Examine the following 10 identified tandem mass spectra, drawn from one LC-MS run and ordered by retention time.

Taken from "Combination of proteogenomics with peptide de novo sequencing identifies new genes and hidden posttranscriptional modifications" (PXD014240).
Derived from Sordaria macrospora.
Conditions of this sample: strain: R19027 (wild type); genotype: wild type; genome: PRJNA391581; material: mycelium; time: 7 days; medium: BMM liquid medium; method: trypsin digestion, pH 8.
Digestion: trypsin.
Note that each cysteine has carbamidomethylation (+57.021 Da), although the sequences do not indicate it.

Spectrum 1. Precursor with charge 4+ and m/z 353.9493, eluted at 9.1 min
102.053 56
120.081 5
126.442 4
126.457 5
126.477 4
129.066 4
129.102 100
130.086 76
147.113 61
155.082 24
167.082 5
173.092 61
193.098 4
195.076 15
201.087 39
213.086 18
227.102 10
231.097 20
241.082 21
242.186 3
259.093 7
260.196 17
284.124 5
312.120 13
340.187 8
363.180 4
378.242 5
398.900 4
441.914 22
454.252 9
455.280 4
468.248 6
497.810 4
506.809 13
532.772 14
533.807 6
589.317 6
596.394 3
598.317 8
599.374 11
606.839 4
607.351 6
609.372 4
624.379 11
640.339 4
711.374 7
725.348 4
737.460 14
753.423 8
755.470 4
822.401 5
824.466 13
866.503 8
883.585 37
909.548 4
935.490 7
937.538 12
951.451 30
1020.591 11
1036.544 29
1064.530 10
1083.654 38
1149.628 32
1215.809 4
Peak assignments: 129.102 -> y1-H2O+, 130.086 -> y1-NH3+, 147.113 -> y1+, 173.092 -> a2+, 201.087 -> b2+, 242.186 -> y2-H2O+, 260.196 -> y2+, 312.120 -> b3-H2O+, 340.187 -> int(PEI), 378.242 -> y6++, 497.810 -> y8-H2O++, 506.809 -> y8++, 533.807 -> y9-NH3++, 599.374 -> y5+, 606.839 -> y10++, 737.460 -> y6-H2O+, 755.470 -> y6+, 883.585 -> y7+, 1083.654 -> y9+
Peptide call: AEEAEKRPEILK [99%]
Elemental formula: C61H105N17O21; Calculated monoisotopic mass: 1411.7671 Da; Source protein: Uncharacterized protein (SMACR_08187, A0A8S8ZLK3)

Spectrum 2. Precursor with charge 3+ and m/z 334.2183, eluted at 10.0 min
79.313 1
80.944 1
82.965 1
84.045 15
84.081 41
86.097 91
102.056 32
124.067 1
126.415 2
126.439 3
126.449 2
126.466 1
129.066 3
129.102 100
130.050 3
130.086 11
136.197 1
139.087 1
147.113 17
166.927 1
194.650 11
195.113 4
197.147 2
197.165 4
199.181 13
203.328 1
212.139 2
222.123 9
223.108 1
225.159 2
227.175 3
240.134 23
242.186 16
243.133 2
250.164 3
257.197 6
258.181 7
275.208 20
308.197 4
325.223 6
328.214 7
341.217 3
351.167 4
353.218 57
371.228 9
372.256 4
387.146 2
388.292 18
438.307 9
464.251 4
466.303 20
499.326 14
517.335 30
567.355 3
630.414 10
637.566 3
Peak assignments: 84.045 -> imm(E-H2O), 84.081 -> imm(K-NH3), 86.097 -> imm(L/I), 102.056 -> a1+, 129.102 -> y1-H2O+, 130.086 -> y1-NH3+, 147.113 -> y1+, 194.650 -> y3++, 199.181 -> int(LL-CO), 227.175 -> int(LL), 240.134 -> b2-H2O+, 242.186 -> int(KL), 243.133 -> int(LE), 250.164 -> y4-H2O++, 257.197 -> y2-H2O+, 258.181 -> y2-NH3+, 275.208 -> y2+, 328.214 -> precursor-H2O+++, 353.218 -> b3-H2O+, 371.228 -> b3+, 372.256 -> y6++, 388.292 -> y3+, 466.303 -> b4-H2O+, 499.326 -> y4-H2O+, 517.335 -> y4+, 630.414 -> y5+
Peptide call: EKLLELKK [99%]
Elemental formula: C46H85N11O13; Calculated monoisotopic mass: 999.6328 Da; Source protein: ATPase inhibitor, mitochondrial (SMACR_00626, A0A8S8ZYI3)

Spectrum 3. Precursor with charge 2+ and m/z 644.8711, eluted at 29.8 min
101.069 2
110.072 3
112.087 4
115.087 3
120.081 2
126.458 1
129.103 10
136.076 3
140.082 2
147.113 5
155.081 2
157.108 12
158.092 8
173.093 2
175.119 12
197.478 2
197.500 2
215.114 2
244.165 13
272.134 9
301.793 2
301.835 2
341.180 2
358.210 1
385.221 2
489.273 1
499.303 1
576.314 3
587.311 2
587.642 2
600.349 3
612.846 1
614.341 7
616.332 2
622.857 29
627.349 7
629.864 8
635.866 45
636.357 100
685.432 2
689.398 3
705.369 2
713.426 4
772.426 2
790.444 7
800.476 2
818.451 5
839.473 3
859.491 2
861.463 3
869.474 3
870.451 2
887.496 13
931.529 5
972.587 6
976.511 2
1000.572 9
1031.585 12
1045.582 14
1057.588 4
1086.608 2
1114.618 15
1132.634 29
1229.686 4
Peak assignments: 112.087 -> imm(R-NH3), 155.081 -> int(AT-H2O), 157.108 -> y1-H2O+, 158.092 -> y1-NH3+, 173.093 -> int(AT), 175.119 -> y1+, 215.114 -> y2-NH3+, 272.134 -> y3-NH3+, 385.221 -> y4-NH3+, 489.273 -> y5+, 499.303 -> b5+, 576.314 -> y6+, 600.349 -> b6+, 635.866 -> precursor-H2O++, 636.357 -> precursor-NH3++, 685.432 -> a7+, 689.398 -> y7+, 713.426 -> b7+, 772.426 -> y8-H2O+, 790.444 -> y8+, 800.476 -> b8+, 861.463 -> y9+, 869.474 -> b9-H2O+, 870.451 -> b9-NH3+, 887.496 -> b9+, 972.587 -> a10+, 1000.572 -> b10+, 1031.585 -> y11+, 1057.588 -> b11+, 1114.618 -> b12+, 1132.634 -> y12+
Peptide call: RTGLATLSSIGGR [99%]
Elemental formula: C53H97N19O18; Calculated monoisotopic mass: 1287.7259 Da; Source protein: UBX domain-containing protein 1 (SMACR_03176, A0A8S8ZYP6)
Apparently also in the isolation window: RATAYAAILNPK, 2+, precursor 644.87. Ions: 147.113 -> y1+, 244.165 -> y2+, 358.210 -> y3+, 705.369 -> b7+, 818.451 -> b8+, 1045.582 -> b10+

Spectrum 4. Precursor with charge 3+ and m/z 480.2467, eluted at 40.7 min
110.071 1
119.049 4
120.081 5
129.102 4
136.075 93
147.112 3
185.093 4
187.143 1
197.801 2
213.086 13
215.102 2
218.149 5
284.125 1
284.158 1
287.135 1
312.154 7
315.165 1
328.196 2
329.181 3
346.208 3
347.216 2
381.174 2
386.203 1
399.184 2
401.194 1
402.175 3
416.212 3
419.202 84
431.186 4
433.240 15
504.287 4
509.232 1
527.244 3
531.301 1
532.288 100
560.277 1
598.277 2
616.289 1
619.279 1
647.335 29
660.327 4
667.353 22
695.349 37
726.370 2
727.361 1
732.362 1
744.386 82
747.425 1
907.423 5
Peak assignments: 120.081 -> imm(F), 129.102 -> y1-H2O+, 136.075 -> imm(Y), 147.112 -> y1+, 185.093 -> int(PD-CO), 213.086 -> int(PD), 215.102 -> int(DV), 218.149 -> y2+, 287.135 -> int(SQA), 312.154 -> int(PDV), 315.165 -> y6-H2O++, 328.196 -> y3-H2O+, 329.181 -> y3-NH3+, 346.208 -> y3+, 386.203 -> int(VSQA), 399.184 -> int(PDVS), 401.194 -> b3-H2O+, 402.175 -> b3-NH3+, 416.212 -> y4-NH3+, 419.202 -> b3+, 433.240 -> y4+, 527.244 -> int(PDVSQ), 532.288 -> b4+, 598.277 -> int(PDVSQA), 647.335 -> y6+, 667.353 -> a5+, 695.349 -> b5+, 726.370 -> y7-H2O+, 727.361 -> y7-NH3+, 744.386 -> y7+, 907.423 -> b7+
Peptide call: RFDIYPDVSQAK [90%]
Elemental formula: C65H99N17O20; Calculated monoisotopic mass: 1437.7252 Da; Source protein: CN hydrolase domain-containing protein (SMACR_06607, A0A8S8ZK34)

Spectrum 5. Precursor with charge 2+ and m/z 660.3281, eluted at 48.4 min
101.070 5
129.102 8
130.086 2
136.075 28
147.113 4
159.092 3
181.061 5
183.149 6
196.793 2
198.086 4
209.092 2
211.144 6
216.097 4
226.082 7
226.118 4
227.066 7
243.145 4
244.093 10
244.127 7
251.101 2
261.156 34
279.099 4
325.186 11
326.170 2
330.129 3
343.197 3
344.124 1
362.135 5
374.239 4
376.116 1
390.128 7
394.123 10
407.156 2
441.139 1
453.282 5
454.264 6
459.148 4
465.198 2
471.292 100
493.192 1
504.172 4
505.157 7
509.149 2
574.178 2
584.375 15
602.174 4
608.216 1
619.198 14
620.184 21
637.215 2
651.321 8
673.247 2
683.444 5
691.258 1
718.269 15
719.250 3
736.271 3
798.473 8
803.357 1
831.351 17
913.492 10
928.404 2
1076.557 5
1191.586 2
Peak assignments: 101.070 -> a1+, 129.102 -> y1-H2O+, 130.086 -> y1-NH3+, 136.075 -> imm(Y), 147.113 -> y1+, 183.149 -> int(IP-CO), 211.144 -> int(IP), 216.097 -> a2+, 226.082 -> b2-H2O+, 227.066 -> b2-NH3+, 243.145 -> y2-H2O+, 244.093 -> b2+, 244.127 -> y2-NH3+, 251.101 -> int(DY-CO), 261.156 -> y2+, 279.099 -> int(DY), 325.186 -> int(PIN), 330.129 -> int(DDV), 374.239 -> y3+, 390.128 -> b3-NH3+, 394.123 -> int(DYD), 407.156 -> b3+, 453.282 -> y4-H2O+, 454.264 -> y4-NH3+, 471.292 -> y4+, 493.192 -> int(YDDV), 504.172 -> b4-H2O+, 505.157 -> b4-NH3+, 509.149 -> int(DYDD), 584.375 -> y5+, 619.198 -> b5-H2O+, 620.184 -> b5-NH3+, 637.215 -> b5+, 651.321 -> precursor-H2O++, 683.444 -> y6+, 718.269 -> b6-H2O+, 719.250 -> b6-NH3+, 736.271 -> b6+, 798.473 -> y7+, 831.351 -> b7-H2O+, 913.492 -> y8+, 928.404 -> b8-H2O+, 1076.557 -> y9+, 1191.586 -> y10+
Peptide call: QDYDDVIPINK [99%]
Elemental formula: C58H90N14O21; Calculated monoisotopic mass: 1318.6405 Da; Source protein: Protein HGH1 homolog (SMACR_00897, A0A8S8ZRK9)

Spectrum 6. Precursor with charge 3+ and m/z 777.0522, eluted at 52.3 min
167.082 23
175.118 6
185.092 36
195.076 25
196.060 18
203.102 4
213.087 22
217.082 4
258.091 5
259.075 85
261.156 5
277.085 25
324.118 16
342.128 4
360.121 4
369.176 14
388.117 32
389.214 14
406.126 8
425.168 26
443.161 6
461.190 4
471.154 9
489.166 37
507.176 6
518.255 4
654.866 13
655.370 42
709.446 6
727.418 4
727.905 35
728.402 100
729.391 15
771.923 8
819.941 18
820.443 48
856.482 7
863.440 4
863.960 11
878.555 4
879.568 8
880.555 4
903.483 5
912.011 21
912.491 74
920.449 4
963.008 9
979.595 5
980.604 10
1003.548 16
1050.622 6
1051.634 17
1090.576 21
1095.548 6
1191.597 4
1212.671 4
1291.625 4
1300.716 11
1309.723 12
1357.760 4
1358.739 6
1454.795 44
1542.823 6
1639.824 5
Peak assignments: 167.082 -> int(PS-H2O), 185.092 -> int(PS), 213.087 -> b2-CH4SO+, 259.075 -> b2-H2O+, 261.156 -> y3+, 277.085 -> b2+, 342.128 -> b3-CH4SO+, 369.176 -> int(PSPS), 388.117 -> b3-H2O+, 389.214 -> y4+, 406.126 -> b3+, 489.166 -> b4-H2O+, 507.176 -> b4+, 518.255 -> y5+, 727.905 -> y14++, 728.402 -> y7+, 819.941 -> y16++, 856.482 -> y8+, 903.483 -> y18-NH3++, 1003.548 -> y9+, 1090.576 -> y10+, 1300.716 -> y12+, 1357.760 -> y13+, 1454.795 -> y14+
Peptide call: EM[+15.9949]ETPSPSPGPLSFKPLEQGGK [99%]
Elemental formula: C102H161N25O35S; Calculated monoisotopic mass: 2328.1308 Da; Source protein: Heme oxygenase-like protein (SMACR_02567, A0A8S8ZVN9)

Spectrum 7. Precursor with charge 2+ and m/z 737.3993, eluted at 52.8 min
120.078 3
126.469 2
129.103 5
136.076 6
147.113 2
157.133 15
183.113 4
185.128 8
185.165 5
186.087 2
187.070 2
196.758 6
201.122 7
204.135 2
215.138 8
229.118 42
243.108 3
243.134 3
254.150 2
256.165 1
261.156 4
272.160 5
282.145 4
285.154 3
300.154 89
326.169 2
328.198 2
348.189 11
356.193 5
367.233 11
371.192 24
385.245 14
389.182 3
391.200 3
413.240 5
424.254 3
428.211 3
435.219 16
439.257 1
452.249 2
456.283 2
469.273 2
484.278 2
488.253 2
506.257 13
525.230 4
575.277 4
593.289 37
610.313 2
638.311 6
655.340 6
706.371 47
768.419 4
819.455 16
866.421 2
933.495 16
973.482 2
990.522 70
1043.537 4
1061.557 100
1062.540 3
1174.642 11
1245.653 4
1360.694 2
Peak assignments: 129.103 -> y1-H2O+, 147.113 -> y1+, 157.133 -> int(AI-CO), 185.128 -> int(AI), 187.070 -> int(DA), 201.122 -> a2+, 204.135 -> y2+, 229.118 -> b2+, 243.108 -> int(AGN), 256.165 -> int(AIA), 261.156 -> y3+, 272.160 -> a3+, 282.145 -> b3-H2O+, 285.154 -> int(GNI), 300.154 -> b3+, 348.189 -> y4+, 356.193 -> int(IAGN), 371.192 -> int(DAIA), 385.245 -> a4+, 413.240 -> b4+, 435.219 -> y5+, 456.283 -> a5+, 484.278 -> b5+, 506.257 -> y6+, 575.277 -> y7-H2O+, 593.289 -> y7+, 638.311 -> b7-NH3+, 655.340 -> b7+, 706.371 -> y8+, 768.419 -> b8+, 819.455 -> y9+, 933.495 -> y10+, 990.522 -> y11+, 1043.537 -> y12-H2O+, 1061.557 -> y12+, 1174.642 -> y13+, 1360.694 -> y15+
Peptide call: LDAIAGNIISASSGGK [99%]
Elemental formula: C62H108N18O23; Calculated monoisotopic mass: 1472.7835 Da; Source protein: Adhesin domain-containing protein (SMACR_02321, A0A8S8ZZW6)

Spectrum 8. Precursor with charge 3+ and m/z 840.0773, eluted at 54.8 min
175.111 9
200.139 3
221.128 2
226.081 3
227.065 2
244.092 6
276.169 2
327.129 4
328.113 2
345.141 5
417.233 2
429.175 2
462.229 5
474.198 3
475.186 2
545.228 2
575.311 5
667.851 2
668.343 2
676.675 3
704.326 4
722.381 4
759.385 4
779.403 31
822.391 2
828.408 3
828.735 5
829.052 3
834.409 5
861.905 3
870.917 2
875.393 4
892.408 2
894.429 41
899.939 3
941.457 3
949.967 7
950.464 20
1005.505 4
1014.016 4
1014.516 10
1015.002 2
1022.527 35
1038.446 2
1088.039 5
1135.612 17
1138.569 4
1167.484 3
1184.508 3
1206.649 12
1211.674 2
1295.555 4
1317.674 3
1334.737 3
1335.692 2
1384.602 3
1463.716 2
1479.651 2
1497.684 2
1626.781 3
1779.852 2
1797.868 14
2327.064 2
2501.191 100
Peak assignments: 226.081 -> b2-H2O+, 227.065 -> b2-NH3+, 244.092 -> b2+, 276.169 -> int(FK), 327.129 -> b3-H2O+, 328.113 -> b3-NH3+, 345.141 -> b3+, 462.229 -> y4+, 474.198 -> b4-H2O+, 475.186 -> b4-NH3+, 575.311 -> y5+, 667.851 -> y12++, 704.326 -> b6-NH3+, 722.381 -> y6+, 779.403 -> y7+, 834.409 -> precursor-NH3+++, 861.905 -> b15-NH3++, 870.917 -> y15++, 875.393 -> b8-NH3+, 892.408 -> b8+, 894.429 -> y8+, 941.457 -> y17-NH3++, 949.967 -> y17++, 1005.505 -> y9-NH3+, 1014.016 -> y18++, 1022.527 -> y9+, 1038.446 -> b9-NH3+, 1135.612 -> y10+, 1167.484 -> b10-NH3+, 1184.508 -> b10+, 1206.649 -> y11+, 1295.555 -> b11-NH3+, 1317.674 -> y12-NH3+, 1479.651 -> b13-NH3+, 1626.781 -> y14+, 1779.852 -> b16-NH3+, 1797.868 -> y16+, 2327.064 -> b21-NH3+
Peptide call: QDTFKTGNYEQALKDGFLATDR [99%]
Elemental formula: C110H168N30O38; Calculated monoisotopic mass: 2517.2136 Da; Source protein: Protein phosphatase 2C homolog 2 (SMACR_06516, A0A8S8ZGC1)

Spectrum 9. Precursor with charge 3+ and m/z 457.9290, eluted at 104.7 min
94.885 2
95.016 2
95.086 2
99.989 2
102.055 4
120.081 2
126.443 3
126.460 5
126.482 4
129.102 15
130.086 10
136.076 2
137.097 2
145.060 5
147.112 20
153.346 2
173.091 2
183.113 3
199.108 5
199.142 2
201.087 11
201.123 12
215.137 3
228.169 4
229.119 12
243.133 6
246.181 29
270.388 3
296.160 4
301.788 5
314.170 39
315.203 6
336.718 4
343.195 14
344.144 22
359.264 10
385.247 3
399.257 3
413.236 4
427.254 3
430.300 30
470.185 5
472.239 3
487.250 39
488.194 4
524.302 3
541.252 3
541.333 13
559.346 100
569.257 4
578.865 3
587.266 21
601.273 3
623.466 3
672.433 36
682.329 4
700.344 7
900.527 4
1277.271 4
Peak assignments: 102.055 -> imm(E), 129.102 -> y1-H2O+, 130.086 -> y1-NH3+, 145.060 -> b2+, 147.112 -> y1+, 173.091 -> int(EA-CO), 199.142 -> int(VV), 201.087 -> int(EA), 201.123 -> int(VE-CO), 215.137 -> int(IE-CO), 228.169 -> y2-H2O+, 229.119 -> int(VE), 243.133 -> int(IE), 246.181 -> y2+, 296.160 -> int(IEA-H2O), 314.170 -> int(IEA), 315.203 -> a4+, 336.718 -> y6++, 343.195 -> b4+, 344.144 -> int(VED), 359.264 -> y3+, 413.236 -> int(EALV), 427.254 -> int(LIEA), 430.300 -> y4+, 472.239 -> b5+, 541.333 -> y5-H2O+, 559.346 -> y5+, 569.257 -> b6-H2O+, 587.266 -> b6+, 672.433 -> y6+, 682.329 -> b7-H2O+, 700.344 -> b7+, 900.527 -> y8+
Peptide call: SGVVEDLIEALVK [99%]
Elemental formula: C61H106N14O21; Calculated monoisotopic mass: 1370.7657 Da; Source protein: ubiquitinyl hydrolase 1 (SMACR_02643, A0A8S9A397)

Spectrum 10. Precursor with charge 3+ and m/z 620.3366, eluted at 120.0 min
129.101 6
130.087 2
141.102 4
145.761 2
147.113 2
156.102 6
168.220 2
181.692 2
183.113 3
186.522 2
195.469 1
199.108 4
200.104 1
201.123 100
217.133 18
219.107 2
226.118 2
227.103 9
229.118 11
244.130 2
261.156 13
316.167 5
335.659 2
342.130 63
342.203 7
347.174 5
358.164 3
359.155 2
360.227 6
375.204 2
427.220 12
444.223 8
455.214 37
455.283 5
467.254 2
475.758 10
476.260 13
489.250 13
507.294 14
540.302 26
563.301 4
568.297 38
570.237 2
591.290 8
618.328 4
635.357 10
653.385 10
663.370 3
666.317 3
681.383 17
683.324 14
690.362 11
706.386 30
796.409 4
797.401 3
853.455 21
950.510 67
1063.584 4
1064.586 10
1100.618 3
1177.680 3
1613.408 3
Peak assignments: 129.101 -> y1-H2O+, 130.087 -> y1-NH3+, 147.113 -> y1+, 199.108 -> int(PE-CO), 200.104 -> int(AQ), 201.123 -> a2+, 227.103 -> int(PE), 229.118 -> b2+, 244.130 -> y2-NH3+, 261.156 -> y2+, 316.167 -> int(PFA), 342.130 -> int(PED), 342.203 -> int(DLL), 347.174 -> int(FAQ), 360.227 -> y3+, 375.204 -> int(QFV), 427.220 -> a4+, 444.223 -> int(PFAQ), 455.214 -> b4+, 455.283 -> int(DLLL), 475.758 -> y8++, 507.294 -> y4+, 568.297 -> int(PEDLL), 570.237 -> b5+, 591.290 -> int(PFAQF), 618.328 -> y5-NH3+, 635.357 -> y5+, 681.383 -> int(PEDLLL), 683.324 -> b6+, 690.362 -> int(PFAQFV), 706.386 -> y6+, 796.409 -> b7+, 853.455 -> y7+, 950.510 -> y8+, 1063.584 -> y9+
Peptide call: DIPEDLLLPFAQFVNK [99%]
Elemental formula: C88H135N19O25; Calculated monoisotopic mass: 1857.9877 Da; Source protein: Amine oxidase domain-containing protein (SMACR_05649, A0A8S8ZDI6)